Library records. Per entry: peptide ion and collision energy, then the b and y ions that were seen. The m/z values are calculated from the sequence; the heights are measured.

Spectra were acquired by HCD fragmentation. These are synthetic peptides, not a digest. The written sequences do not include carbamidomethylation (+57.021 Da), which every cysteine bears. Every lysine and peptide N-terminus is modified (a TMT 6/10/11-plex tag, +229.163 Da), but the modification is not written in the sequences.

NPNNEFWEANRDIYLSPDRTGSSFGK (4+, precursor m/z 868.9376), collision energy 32
m/z:344.21 | intensity:74 | assignment:b1
m/z:376.28 | intensity:32 | assignment:y1
m/z:433.30 | intensity:21 | assignment:y2
m/z:534.80 | intensity:100 | assignment:y8²⁺
m/z:555.31 | intensity:11 | assignment:b3
m/z:580.37 | intensity:16 | assignment:y3
m/z:640.84 | intensity:11 | assignment:y10²⁺
m/z:667.40 | intensity:11 | assignment:y4
m/z:669.35 | intensity:11 | assignment:b4
m/z:684.36 | intensity:16 | assignment:y11²⁺
m/z:714.71 | intensity:5 | assignment:y17³⁺
m/z:738.39 | intensity:37 | assignment:y18³⁺
m/z:740.90 | intensity:11 | assignment:y12²⁺
m/z:754.43 | intensity:16 | assignment:y5
m/z:781.40 | intensity:11 | assignment:y19³⁺
m/z:798.39 | intensity:32 | assignment:b5
m/z:801.39 | intensity:16 | assignment:b11²⁺
m/z:811.45 | intensity:16 | assignment:y6
m/z:822.43 | intensity:32 | assignment:y13²⁺
m/z:843.43 | intensity:11 | assignment:y20³⁺
m/z:854.42 | intensity:21 | assignment:b19³⁺
m/z:858.90 | intensity:42 | assignment:b12²⁺
m/z:878.98 | intensity:37 | assignment:y14²⁺
m/z:892.45 | intensity:26 | assignment:y21³⁺
m/z:912.50 | intensity:21 | assignment:y7
m/z:915.44 | intensity:11 | assignment:b13²⁺
m/z:936.49 | intensity:21 | assignment:y15²⁺
m/z:945.46 | intensity:26 | assignment:b6
m/z:973.48 | intensity:11 | assignment:y23³⁺
m/z:996.97 | intensity:16 | assignment:b14²⁺
m/z:1011.49 | intensity:11 | assignment:y24³⁺
m/z:1043.85 | intensity:95 | assignment:y25³⁺
m/z:1053.52 | intensity:16 | assignment:b15²⁺
m/z:1097.03 | intensity:26 | assignment:b16²⁺
m/z:1131.54 | intensity:11 | assignment:b7
m/z:1203.07 | intensity:42 | assignment:b18²⁺
m/z:1260.58 | intensity:16 | assignment:b8

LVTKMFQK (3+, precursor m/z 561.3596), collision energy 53
m/z:343.25 | intensity:100 | assignment:b1
m/z:376.28 | intensity:20 | assignment:y1
m/z:442.32 | intensity:39 | assignment:b2
m/z:450.82 | intensity:4 | assignment:b4²⁺
m/z:504.33 | intensity:11 | assignment:y2
m/z:543.37 | intensity:16 | assignment:b3
m/z:651.40 | intensity:8 | assignment:y3
m/z:782.44 | intensity:5 | assignment:y4

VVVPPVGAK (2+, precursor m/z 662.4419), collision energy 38
m/z:329.24 | intensity:53 | assignment:b1
m/z:350.73 | intensity:5 | assignment:y5²⁺
m/z:376.28 | intensity:14 | assignment:y1
m/z:399.26 | intensity:23 | assignment:y6²⁺
m/z:428.31 | intensity:100 | assignment:b2
m/z:447.31 | intensity:6 | assignment:y2
m/z:504.33 | intensity:23 | assignment:y3
m/z:527.38 | intensity:76 | assignment:b3
m/z:603.40 | intensity:5 | assignment:y4
m/z:624.43 | intensity:1 | assignment:b4
m/z:700.46 | intensity:23 | assignment:y5
m/z:797.51 | intensity:95 | assignment:y6
m/z:820.55 | intensity:1 | assignment:b6
m/z:896.58 | intensity:8 | assignment:y7
m/z:995.65 | intensity:4 | assignment:y8

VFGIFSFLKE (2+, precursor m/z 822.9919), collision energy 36
m/z:329.24 | intensity:100 | assignment:b1
m/z:476.31 | intensity:36 | assignment:b2
m/z:505.32 | intensity:49 | assignment:y2
m/z:533.33 | intensity:61 | assignment:b3
m/z:618.40 | intensity:49 | assignment:y3
m/z:646.41 | intensity:49 | assignment:b4
m/z:749.47 | intensity:55 | assignment:b9²⁺
m/z:765.47 | intensity:32 | assignment:y4
m/z:793.48 | intensity:22 | assignment:b5
m/z:852.50 | intensity:55 | assignment:y5
m/z:880.51 | intensity:24 | assignment:b6
m/z:999.57 | intensity:55 | assignment:y6
m/z:1027.58 | intensity:21 | assignment:b7
m/z:1112.66 | intensity:18 | assignment:y7
m/z:1169.68 | intensity:46 | assignment:y8
m/z:1316.75 | intensity:67 | assignment:y9

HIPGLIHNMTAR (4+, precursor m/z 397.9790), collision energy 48
m/z:175.12 | intensity:37 | assignment:y1
m/z:184.12 | intensity:9 | assignment:b1²⁺
m/z:246.16 | intensity:11 | assignment:y2
m/z:317.70 | intensity:2 | assignment:b4²⁺
m/z:347.20 | intensity:11 | assignment:y3
m/z:367.23 | intensity:100 | assignment:b1
m/z:478.24 | intensity:12 | assignment:y4
m/z:480.31 | intensity:12 | assignment:b2
m/z:592.29 | intensity:22 | assignment:y5
m/z:634.39 | intensity:3 | assignment:b4
m/z:729.35 | intensity:12 | assignment:y6
m/z:842.43 | intensity:2 | assignment:y7

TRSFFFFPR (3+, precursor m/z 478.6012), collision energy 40
m/z:175.12 | intensity:85 | assignment:y1
m/z:210.12 | intensity:4 | assignment:y3²⁺
m/z:244.16 | intensity:36 | assignment:b2²⁺
m/z:272.17 | intensity:61 | assignment:y2
m/z:287.68 | intensity:12 | assignment:b3²⁺
m/z:331.22 | intensity:15 | assignment:b1
m/z:361.21 | intensity:17 | assignment:b4²⁺
m/z:419.24 | intensity:48 | assignment:y3
m/z:434.75 | intensity:47 | assignment:b5²⁺
m/z:487.32 | intensity:3 | assignment:b2
m/z:508.28 | intensity:45 | assignment:b6²⁺
m/z:552.29 | intensity:4 | assignment:y8²⁺
m/z:566.31 | intensity:100 | assignment:y4
m/z:581.82 | intensity:11 | assignment:b7²⁺
m/z:713.38 | intensity:61 | assignment:y5
m/z:721.42 | intensity:5 | assignment:b4
m/z:860.45 | intensity:22 | assignment:y6
m/z:868.49 | intensity:18 | assignment:b5
m/z:947.48 | intensity:27 | assignment:y7
m/z:1015.56 | intensity:13 | assignment:b6

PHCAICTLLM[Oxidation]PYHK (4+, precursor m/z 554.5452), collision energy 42
m/z:232.64 | intensity:29 | assignment:b2²⁺
m/z:257.17 | intensity:33 | assignment:y2²⁺
m/z:312.66 | intensity:100 | assignment:b3²⁺
m/z:327.22 | intensity:2 | assignment:b1
m/z:338.70 | intensity:11 | assignment:y3²⁺
m/z:348.18 | intensity:65 | assignment:b4²⁺
m/z:376.28 | intensity:81 | assignment:y1
m/z:387.23 | intensity:29 | assignment:y4²⁺
m/z:404.72 | intensity:20 | assignment:b5²⁺
m/z:460.75 | intensity:7 | assignment:y5²⁺
m/z:464.28 | intensity:80 | assignment:b2
m/z:484.74 | intensity:10 | assignment:b6²⁺
m/z:513.33 | intensity:75 | assignment:y2
m/z:517.29 | intensity:3 | assignment:y6²⁺
m/z:535.26 | intensity:7 | assignment:b7²⁺
m/z:624.31 | intensity:19 | assignment:b3
m/z:676.40 | intensity:17 | assignment:y3
m/z:695.35 | intensity:30 | assignment:b4
m/z:773.45 | intensity:73 | assignment:y4
m/z:808.43 | intensity:12 | assignment:b5
m/z:920.49 | intensity:3 | assignment:y5